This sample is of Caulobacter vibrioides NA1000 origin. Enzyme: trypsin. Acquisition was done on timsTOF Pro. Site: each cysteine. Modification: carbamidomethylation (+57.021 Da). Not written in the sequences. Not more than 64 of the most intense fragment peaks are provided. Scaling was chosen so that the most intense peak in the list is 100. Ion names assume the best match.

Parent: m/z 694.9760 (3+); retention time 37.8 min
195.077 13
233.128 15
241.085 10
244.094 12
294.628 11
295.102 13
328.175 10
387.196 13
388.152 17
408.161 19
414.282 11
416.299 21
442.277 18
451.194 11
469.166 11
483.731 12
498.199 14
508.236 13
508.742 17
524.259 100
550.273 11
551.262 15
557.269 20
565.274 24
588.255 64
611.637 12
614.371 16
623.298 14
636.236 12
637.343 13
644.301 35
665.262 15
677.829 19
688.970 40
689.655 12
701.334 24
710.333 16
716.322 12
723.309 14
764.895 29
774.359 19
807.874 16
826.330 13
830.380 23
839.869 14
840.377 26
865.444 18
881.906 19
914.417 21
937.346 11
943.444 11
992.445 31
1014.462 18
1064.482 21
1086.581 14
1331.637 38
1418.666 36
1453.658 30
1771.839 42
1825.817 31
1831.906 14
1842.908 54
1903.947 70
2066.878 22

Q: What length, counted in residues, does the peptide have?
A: 17 residues long.

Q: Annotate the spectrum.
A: {"y3 +EM(+15.99)R": 451.194, "y4 +H": 588.255, "y4++": 294.628, "y5 +I": 701.334, "y8++ +SDI": 508.742, "y11 +SDL": 1331.637, "y12 +S": 1418.666, "y13++ +E": 774.359, "y14++ +M": 839.869, "y15 +F": 1825.817, "b5": 665.262, "y3-CH4SO": 387.196, "y4-CH4SO": 524.259, "y5-CH4SO": 637.343, "b2-NH3": 241.085, "b3-NH3": 388.152, "b14-H2O++": 807.874, "prec-H2O+++": 688.970, "int EFM": 408.161, "y14++ isotope": 840.377}

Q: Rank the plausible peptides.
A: QEFMESSDLSDIIHEM(+15.99)R - 99%
Probably co-isolated: IGPGQHYNPYMAGDLTAYWSGSHEK, charge 4, m/z 695.57; its peaks: y5 557.269, y6 644.301, y7 830.380, y9 1064.482